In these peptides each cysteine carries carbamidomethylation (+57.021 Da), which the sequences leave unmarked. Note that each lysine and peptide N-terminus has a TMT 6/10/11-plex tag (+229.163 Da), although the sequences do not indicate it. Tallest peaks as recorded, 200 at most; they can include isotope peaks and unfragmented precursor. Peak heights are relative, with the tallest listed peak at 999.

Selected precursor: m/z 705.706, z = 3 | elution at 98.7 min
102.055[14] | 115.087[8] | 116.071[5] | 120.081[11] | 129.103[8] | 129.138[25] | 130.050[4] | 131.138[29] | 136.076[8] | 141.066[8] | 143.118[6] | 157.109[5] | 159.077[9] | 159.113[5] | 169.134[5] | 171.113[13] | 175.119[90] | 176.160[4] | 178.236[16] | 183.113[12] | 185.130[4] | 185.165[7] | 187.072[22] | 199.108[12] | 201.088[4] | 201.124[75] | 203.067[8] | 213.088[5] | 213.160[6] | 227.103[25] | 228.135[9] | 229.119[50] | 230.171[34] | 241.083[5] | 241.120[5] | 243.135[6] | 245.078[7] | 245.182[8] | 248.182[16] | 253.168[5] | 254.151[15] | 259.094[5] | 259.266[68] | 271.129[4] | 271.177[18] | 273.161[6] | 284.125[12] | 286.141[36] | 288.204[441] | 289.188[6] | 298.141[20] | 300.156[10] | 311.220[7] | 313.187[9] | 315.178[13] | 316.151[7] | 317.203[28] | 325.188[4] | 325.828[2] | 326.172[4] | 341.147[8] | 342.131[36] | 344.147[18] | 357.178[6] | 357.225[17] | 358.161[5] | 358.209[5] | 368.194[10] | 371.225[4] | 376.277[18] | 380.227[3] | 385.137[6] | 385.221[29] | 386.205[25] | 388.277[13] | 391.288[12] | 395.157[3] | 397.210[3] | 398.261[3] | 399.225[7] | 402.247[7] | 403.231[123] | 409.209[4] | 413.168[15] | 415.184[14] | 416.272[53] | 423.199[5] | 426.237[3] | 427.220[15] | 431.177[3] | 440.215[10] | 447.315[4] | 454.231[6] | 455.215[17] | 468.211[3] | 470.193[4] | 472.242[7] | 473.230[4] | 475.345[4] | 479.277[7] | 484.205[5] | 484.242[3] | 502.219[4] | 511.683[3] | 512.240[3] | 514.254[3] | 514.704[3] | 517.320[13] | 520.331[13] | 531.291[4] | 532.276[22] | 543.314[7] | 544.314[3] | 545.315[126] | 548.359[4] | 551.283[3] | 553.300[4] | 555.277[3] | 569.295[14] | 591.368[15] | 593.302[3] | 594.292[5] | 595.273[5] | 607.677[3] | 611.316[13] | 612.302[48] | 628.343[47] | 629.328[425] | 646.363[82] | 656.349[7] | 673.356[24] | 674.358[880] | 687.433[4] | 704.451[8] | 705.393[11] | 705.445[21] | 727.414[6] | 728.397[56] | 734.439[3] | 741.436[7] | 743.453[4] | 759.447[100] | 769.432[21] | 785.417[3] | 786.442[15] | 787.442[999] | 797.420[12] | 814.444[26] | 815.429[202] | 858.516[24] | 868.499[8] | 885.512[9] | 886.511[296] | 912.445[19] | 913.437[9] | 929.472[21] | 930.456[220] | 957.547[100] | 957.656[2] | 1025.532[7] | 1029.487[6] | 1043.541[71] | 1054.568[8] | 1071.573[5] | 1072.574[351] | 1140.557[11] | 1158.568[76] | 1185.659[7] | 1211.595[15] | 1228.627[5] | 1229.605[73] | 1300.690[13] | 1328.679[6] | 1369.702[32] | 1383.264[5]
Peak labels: 175.12 = y1 +R, 288.20 = y2 +I, 403.23 = y3 +N(deam), 532.28 = y4 +E, 629.33 = y5 +P, 728.40 = y6 +V, 815.43 = y7 +S, 930.46 = y8 +N(deam), 1043.54 = y9 +L, 1158.57 = y10 +D, 1229.61 = y11 +A, 1328.68 = y12 +V, 317.20 = b1 +S, 416.27 = b2 +V, 545.32 = b3 +E, 674.36 = b4 +E, 787.44 = b5 +L, 886.51 = b6 +V, 957.55 = b7 +A, 1072.57 = b8 +D, 1185.66 = b9 +L, 1300.69 = b10 +N(deam), 157.11 = y1-H2O, 271.18 = y2-NH3, 385.22 = y3-H2O, 386.21 = y3-NH3, 611.32 = y5-H2O, 612.30 = y5-NH3, 797.42 = y7-H2O, 912.45 = y8-H2O, 913.44 = y8-NH3, 1025.53 = y9-H2O, 1140.56 = y10-H2O, 1211.60 = y11-H2O, 398.26 = b2-H2O, 656.35 = b4-H2O, 769.43 = b5-H2O, 868.50 = b6-H2O, 1054.57 = b8-H2O, 1369.70 = b11-H2O, 388.28 = a2, 517.32 = a3, 646.36 = a4, 759.45 = a5, 858.52 = a6, 143.12 = internal VA-CO, 159.08 = internal AD-CO, 171.11 = internal VA, 185.17 = internal LV-CO, 187.07 = internal AD, 199.11 = internal PE-CO, 201.12 = internal VE-CO, 203.07 = internal N(deam)S, 213.16 = internal LV, 227.10 = internal PE, 229.12 = internal VE, 241.08 = internal EE-H2O, 243.14 = internal EL, 245.08 = internal EN(deam), 259.09 = internal EE, 286.14 = internal VAD, 298.14 = internal LN(deam)S-H2O, 300.16 = internal ADL, 316.15 = internal LN(deam)S, 326.17 = internal VPE, 342.13 = internal PEN(deam), 344.15 = internal DLN(deam), 358.16 = internal VEE, 399.23 = internal LVAD, 415.18 = internal ADLN(deam), 431.18 = internal DLN(deam)S, 455.22 = internal PEN(deam)I, 102.06 = imm. E, 230.17 = intact tag, 129.14 = reporter, 131.14 = reporter
Best candidate: SVEELVADLN(deam)SVPEN(deam)IR (confidence 99%)
PTMs: deamidation on N10 and deamidation on N15
Elemental formula: C88[13C]4H152N21[15N]O34
Calculated mass: 2114.0946 Da
Share of listed intensity explained: 87%
Backbone bonds with an ion: 16 of 16
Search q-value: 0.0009
From protein: Superoxide dismutase (sodA, A0A7D7Q321)
Residues: 53-69
Species: Bacillus subtilis
Observed mass: 2114.096 Da
Stretches of unproven order: none

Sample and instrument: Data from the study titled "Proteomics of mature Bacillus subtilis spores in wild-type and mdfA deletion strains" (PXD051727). In terms of species, the sample is from Bacillus subtilis PY79. enzyme=trypsin. These spectra were measured on Orbitrap Fusion.